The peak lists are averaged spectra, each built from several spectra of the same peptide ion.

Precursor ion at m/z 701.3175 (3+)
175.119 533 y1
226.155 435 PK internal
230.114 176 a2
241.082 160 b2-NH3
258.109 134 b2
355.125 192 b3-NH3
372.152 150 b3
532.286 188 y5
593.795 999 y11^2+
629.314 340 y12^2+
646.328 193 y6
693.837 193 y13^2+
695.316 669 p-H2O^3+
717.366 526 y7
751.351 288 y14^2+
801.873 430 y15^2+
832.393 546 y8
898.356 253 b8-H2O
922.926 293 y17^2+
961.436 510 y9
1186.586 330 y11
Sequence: QENQTDEAPKEN[+0.9840]ANSAQAR
ID confidence: firm
Other possibilities: nothing close
Matched intensity: 100%; From protein: Probable ATP-binding protein YheS (yheS, P63389); Protein's organism: Escherichia coli; Residues whose order the peaks leave open: Q1-E2, P9-K10, S15-A18

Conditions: The origin of the sample is Escherichia coli. These are HCD spectra.